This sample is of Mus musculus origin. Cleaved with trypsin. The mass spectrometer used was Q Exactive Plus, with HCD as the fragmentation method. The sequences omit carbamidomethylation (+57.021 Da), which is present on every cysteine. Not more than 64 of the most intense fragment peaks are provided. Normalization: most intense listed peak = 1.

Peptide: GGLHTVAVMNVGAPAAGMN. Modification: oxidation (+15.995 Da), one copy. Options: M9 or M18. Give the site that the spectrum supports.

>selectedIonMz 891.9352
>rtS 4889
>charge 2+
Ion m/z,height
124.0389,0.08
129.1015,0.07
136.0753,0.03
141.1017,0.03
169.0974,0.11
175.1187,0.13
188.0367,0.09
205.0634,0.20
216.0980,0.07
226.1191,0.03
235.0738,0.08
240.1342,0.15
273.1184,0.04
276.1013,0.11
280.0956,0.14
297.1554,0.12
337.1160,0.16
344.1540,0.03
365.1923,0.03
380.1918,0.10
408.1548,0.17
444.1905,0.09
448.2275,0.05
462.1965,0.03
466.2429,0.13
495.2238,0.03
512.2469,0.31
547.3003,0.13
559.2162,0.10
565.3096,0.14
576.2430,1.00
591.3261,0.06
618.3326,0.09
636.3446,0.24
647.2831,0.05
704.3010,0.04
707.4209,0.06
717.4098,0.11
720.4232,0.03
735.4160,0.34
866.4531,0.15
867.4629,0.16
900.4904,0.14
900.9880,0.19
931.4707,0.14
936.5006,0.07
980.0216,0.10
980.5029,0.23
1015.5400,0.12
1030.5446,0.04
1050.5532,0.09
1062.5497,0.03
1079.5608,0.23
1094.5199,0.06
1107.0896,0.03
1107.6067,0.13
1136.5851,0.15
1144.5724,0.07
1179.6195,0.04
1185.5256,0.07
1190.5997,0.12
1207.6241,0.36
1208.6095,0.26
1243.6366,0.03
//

Site = M18; peptide = GGLHTVAVMNVGAPAAGM[Oxidation]N. M18 accounts for y6 at 576.2430, b11 at 1079.5608 and b13 at 1207.6241, which M9 cannot do.

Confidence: 0.99
Annotation:
y6: 576.2430
b13: 1207.6241
b8: 735.4160
y6-CH4SO: 512.2469
b7: 636.3446
b11: 1079.5608
b10: 980.5029
GM[Oxidation] internal: 205.0634
y4: 408.1548
y3: 337.1160
b9 13C: 867.4629
b9: 866.4531
b12: 1136.5851
APA internal: 240.1342
b6: 565.3096
y2: 280.0956
b6-H2O: 547.3003
b5: 466.2429
b13-NH3: 1190.5997
GAPA internal: 297.1554
b8-H2O: 717.4098
AP internal: 169.0974
AGM[Oxidation] internal: 276.1013
y6-NH3: 559.2162
b7-H2O: 618.3326
PAAGM[Oxidation] internal: 444.1905
y2-CH4SO: 216.0980
a8: 707.4209
y7: 647.2831
b5-H2O: 448.2275
y3-CH4SO: 273.1184
y8: 704.3010
a13: 1179.6195
y4-CH4SO: 344.1540
b4: 365.1923
b11-NH3: 1062.5497
GAP internal: 226.1191
AP-CO internal: 141.1017